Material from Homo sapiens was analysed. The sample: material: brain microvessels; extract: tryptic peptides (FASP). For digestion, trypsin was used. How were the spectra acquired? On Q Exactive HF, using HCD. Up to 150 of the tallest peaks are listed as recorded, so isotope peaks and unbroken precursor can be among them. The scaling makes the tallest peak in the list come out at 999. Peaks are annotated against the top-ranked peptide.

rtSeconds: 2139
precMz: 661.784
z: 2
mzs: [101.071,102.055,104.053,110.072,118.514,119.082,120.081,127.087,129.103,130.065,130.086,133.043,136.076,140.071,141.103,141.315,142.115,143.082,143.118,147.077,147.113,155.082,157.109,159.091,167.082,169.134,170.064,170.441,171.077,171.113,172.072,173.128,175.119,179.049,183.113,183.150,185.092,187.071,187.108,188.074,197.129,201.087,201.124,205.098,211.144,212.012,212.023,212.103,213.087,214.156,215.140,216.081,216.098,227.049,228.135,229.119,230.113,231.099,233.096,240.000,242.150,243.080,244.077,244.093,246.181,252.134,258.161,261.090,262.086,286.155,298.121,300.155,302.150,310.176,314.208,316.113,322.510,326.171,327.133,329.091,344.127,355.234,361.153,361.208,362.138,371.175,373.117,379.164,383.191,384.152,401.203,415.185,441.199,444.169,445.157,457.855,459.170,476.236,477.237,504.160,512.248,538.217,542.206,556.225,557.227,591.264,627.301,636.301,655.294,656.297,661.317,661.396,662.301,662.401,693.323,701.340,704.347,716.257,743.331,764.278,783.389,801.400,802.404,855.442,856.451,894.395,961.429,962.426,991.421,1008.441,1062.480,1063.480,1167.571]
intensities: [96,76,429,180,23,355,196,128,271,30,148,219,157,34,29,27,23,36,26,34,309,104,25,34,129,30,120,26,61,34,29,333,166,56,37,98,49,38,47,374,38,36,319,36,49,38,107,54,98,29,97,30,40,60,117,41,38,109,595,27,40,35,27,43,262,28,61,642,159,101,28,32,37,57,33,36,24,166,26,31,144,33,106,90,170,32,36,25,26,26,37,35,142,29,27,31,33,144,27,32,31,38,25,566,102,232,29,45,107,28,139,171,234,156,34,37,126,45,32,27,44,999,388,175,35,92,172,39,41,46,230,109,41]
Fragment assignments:
- 147.113: y1 +K
- 246.181: y2 +V
- 361.208: y3 +D
- 476.236: y4 +D
- 591.264: y5 +D
- 704.347: y6 +L
- 801.400: y7 +P
- 401.203: y7^2+
- 961.429: y8 +C[Carbamidomethyl]
- 1062.480: y9 +T
- 261.090: b2 +ME
- 362.138: b3 +T
- 129.103: y1-18
- 130.086: y1-17
- 783.389: y7-18
- 243.080: b2-18
- 344.127: b3-18
- 504.160: b4-18
- 233.096: a2
- 326.171: int. PLD
- 371.175: int. C[Carbamidomethyl]PL
- 441.199: int. PLDD
- 445.157: int. DDDV
- 459.170: int. LDDD
- 556.225: int. PLDDD
- 655.294: int. PLDDDV
- 102.055: E immonium
- 104.053: M immonium
- 133.043: C(cam) immonium
- 477.237: y4 isotope
- 557.227: int. PLDDD isotope
- 656.297: int. PLDDDV isotope
- 802.404: y7 isotope
- 962.426: y8 isotope
- 1063.480: y9 isotope
First choice: METC[Carbamidomethyl]PLDDDVK (very strong, 99%)
Modified residues: carbamidomethylation on C4 | Elemental formula: C53H87N13O22S2 | Explained intensity: 50% | Cleavages seen: 9 of 10 | Organism: Homo sapiens | Order not shown by the fragments: M1-E2